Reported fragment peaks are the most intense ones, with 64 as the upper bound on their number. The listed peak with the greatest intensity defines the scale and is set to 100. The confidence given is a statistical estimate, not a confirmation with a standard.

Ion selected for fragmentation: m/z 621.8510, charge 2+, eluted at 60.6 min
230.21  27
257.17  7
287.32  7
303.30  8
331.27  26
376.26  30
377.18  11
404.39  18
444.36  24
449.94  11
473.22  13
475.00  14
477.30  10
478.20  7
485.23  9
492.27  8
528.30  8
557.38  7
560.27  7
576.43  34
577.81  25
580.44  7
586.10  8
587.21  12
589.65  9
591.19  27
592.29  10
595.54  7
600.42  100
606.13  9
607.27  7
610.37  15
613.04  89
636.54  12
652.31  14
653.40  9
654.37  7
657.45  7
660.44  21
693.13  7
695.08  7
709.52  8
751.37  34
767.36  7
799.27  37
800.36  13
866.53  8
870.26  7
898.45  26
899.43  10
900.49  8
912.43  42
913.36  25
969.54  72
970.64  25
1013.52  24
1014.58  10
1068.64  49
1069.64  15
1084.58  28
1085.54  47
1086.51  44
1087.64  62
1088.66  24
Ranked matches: {"(tmt)-TLFC(cam)FAVR": "fairly high, 90%"}
Formula: C55[13C]4H92N13[15N]O13S; Monoisotopic mass: 1241.6794 Da; Explained intensity: 43%; Cleavages seen: 7 of 7; Cleavage: one end was not made by the enzyme
Matched peaks: 492.27 y_4+, 652.31 y_5+ +C(cam), 799.27 y_6+ +F, 912.43 y_7+ +L, 331.27 b_1+ +(tmt)-T, 444.36 b_2+ +L, 591.19 b_3+ +F, 751.37 b_4+ +C(cam), 898.45 b_5+ +F, 969.54 b_6+ +A, 1068.64 b_7+ +V, 257.17 y_2-NH3+, 303.30 a_1+, 613.04 p-H2O++, 592.29 b_3+ M+1, 800.36 y_6+ M+1, 899.43 b_5+ M+1, 913.36 y_7+ M+1, 970.64 b_6+ M+1, 1069.64 b_7+ M+1

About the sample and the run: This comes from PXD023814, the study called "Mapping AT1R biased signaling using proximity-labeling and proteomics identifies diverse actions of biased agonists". Organism: Homo sapiens. Recorded for this sample: material: cells (streptavidin-enriched proximity-labeled proteins); genotype: doxycycline-inducible AT1R-APEX overexpression; extract: biotin-streptavidin enrichment; method: TMT multiplexed labeling, Orbitrap. The proteins had been digested by trypsin. Fragmentation mode: CID. The fragment scans are low resolution (about ±0.5 m/z).